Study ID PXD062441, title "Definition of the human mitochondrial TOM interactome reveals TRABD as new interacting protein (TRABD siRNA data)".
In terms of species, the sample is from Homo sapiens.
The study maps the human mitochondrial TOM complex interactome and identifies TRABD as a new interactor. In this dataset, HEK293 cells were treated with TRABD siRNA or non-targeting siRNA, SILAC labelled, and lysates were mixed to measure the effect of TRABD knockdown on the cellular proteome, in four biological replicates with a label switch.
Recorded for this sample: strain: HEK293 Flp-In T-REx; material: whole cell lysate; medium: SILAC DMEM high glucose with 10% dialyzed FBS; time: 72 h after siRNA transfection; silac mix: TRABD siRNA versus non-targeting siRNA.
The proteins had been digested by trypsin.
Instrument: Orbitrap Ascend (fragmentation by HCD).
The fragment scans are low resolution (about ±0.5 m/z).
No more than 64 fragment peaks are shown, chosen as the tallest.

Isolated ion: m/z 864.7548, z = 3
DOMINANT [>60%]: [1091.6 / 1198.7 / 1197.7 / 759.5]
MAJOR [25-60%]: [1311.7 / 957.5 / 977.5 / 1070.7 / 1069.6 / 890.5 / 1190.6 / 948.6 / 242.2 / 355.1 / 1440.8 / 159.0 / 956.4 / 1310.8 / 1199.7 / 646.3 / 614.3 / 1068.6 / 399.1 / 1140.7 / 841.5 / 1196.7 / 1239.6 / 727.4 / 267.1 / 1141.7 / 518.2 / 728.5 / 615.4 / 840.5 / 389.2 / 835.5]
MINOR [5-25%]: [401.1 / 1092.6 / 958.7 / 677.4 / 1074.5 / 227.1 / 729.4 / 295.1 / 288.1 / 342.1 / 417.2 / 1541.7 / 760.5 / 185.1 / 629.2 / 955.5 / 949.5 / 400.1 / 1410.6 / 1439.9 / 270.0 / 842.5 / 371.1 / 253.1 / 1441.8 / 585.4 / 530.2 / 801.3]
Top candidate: FFEGPVTGIFSGYVNSMLQEYAK[Label:13C(6)15N(2)]
Estimated confidence: 99%
Mods: a heavy SILAC label on K23
Theoretical neutral mass: 2591.2498 Da
Mass error: -2.8 ppm
Bonds covered: 13 of 22
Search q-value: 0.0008
Protein: Exportin-2 (CSE1L, P55060)
Protein positions: 396-418
Protein's organism: Homo sapiens
Residues the ladder does not order: E3-G8, F10-S11, Y21-K23
Interpreted peaks: 267.1 a2; 295.1 b2; 389.2 y3; 518.2 y4; 629.2 y5-NH3; 646.3 y5; 677.4 b6 or y11^2+; 759.5 y6; 760.5 y6 13C; 835.5 b8; 890.5 y7; 948.6 b9; 949.5 b9 13C; 977.5 y8; 1074.5 y9-NH3; 1091.6 y9; 1092.6 y9 13C; 1190.6 y10; 1239.6 b12; 1410.6 y12